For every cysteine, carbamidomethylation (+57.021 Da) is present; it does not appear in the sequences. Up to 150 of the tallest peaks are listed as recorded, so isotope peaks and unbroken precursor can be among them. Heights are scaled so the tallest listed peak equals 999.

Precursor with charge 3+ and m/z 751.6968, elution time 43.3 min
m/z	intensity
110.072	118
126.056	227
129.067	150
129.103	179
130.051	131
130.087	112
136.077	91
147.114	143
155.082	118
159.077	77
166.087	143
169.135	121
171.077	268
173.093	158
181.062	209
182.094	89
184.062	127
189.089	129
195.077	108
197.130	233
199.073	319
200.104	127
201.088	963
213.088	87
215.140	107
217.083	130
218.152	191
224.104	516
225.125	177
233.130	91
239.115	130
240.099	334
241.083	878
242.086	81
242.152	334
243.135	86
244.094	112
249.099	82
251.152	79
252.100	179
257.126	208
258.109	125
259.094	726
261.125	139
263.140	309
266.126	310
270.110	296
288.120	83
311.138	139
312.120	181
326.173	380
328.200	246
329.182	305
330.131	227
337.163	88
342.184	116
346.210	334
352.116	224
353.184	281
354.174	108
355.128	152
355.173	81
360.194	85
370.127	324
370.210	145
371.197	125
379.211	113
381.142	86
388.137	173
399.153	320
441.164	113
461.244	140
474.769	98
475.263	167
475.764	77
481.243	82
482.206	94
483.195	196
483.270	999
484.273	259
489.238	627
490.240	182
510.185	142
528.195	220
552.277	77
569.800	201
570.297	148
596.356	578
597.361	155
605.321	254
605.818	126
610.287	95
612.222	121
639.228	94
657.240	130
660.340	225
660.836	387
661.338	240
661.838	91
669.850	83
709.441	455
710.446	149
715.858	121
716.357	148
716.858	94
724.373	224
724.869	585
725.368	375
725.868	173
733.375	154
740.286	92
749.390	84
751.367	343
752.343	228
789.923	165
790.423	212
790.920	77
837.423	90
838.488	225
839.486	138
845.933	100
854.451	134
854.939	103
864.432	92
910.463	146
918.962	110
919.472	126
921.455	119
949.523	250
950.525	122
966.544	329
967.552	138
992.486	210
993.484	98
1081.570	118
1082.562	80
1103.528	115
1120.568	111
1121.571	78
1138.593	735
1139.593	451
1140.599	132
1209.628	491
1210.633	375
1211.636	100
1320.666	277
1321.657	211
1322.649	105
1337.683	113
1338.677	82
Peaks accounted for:
147.114	y1 +K
218.152	y2 +A
346.210	y3 +Q
483.270	y4 +H
596.356	y5 +L
709.441	y6 +L
838.488	y7 +E
966.544	y8 +Q
1081.570	y9 +D
1138.593	y10 +G
569.800	y10(2+)
1209.628	y11 +A
605.321	y11(2+)
1337.683	y12 +Q
733.375	y13(2+) +Q
789.923	y14(2+) +L
854.451	y15(2+) +E
918.962	y16(2+) +E
217.083	b2 +ES
288.120	b3 +A
129.103	y1-H2O
130.087	y1-NH3
328.200	y3-H2O
329.182	y3-NH3
949.523	y8-NH3
474.769	y8-H2O(2+)
475.263	y8-NH3(2+)
1320.666	y12-NH3
660.340	y12-H2O(2+)
660.836	y12-NH3(2+)
724.373	y13-H2O(2+)
724.869	y13-NH3(2+)
845.933	y15-NH3(2+)
199.073	b2-H2O
270.110	b3-H2O
399.153	b4-H2O
528.195	b5-H2O
657.240	b6-H2O
189.089	a2
129.067	AG internal
159.077	SA internal
173.093	AE-CO internal
200.104	QA internal
201.088	AE internal
215.140	EL-CO internal
225.125	EL-H2O internal
240.099	QE-H2O internal
241.083	EE-H2O internal
242.152	LQ internal
243.135	EL internal
244.094	DQ internal
251.152	LH internal
257.126	QQ internal
258.109	QE internal
259.094	EE internal
266.126	HQ internal
312.120	AEE-H2O internal
330.131	AEE internal
337.163	HQA internal
353.184	ELQ-H2O internal
370.127	EEE-H2O internal
370.210	LQQ internal
371.197	ELQ internal
379.211	LHQ internal
388.137	EEE internal
110.072	immonium H
242.086	EE-H2O internal 13C
475.764	y8-NH3(2+) 13C
484.273	y4 13C
570.297	y10(2+) 13C
597.361	y5 13C
605.818	y11(2+) 13C
661.338	y12-NH3(2+) 13C
661.838	y12-NH3(2+) 13C2
710.446	y6 13C
725.368	y13-NH3(2+) 13C
725.868	y13-NH3(2+) 13C2
790.423	y14(2+) 13C
790.920	y14(2+) 13C2
839.486	y7 13C
919.472	y16(2+) 13C
950.525	y8-NH3 13C
967.552	y8 13C
1139.593	y10 13C
1140.599	y10 13C2
1210.633	y11 13C
1211.636	y11 13C2
1338.677	y12 13C
Shortlist:
* ESAEEELQQAGDQELLHQAK [very strong, 99%]
Modified residues: none
Mass error: +5.7 ppm
Matched intensity: 69%
Backbone bonds with an ion: 18 of 19
Species: Homo sapiens
Observed mass: 2252.069 Da
Order not shown by the fragments: E1-S2

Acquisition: The sample is from Homo sapiens. For these spectra the fragmentation method was HCD.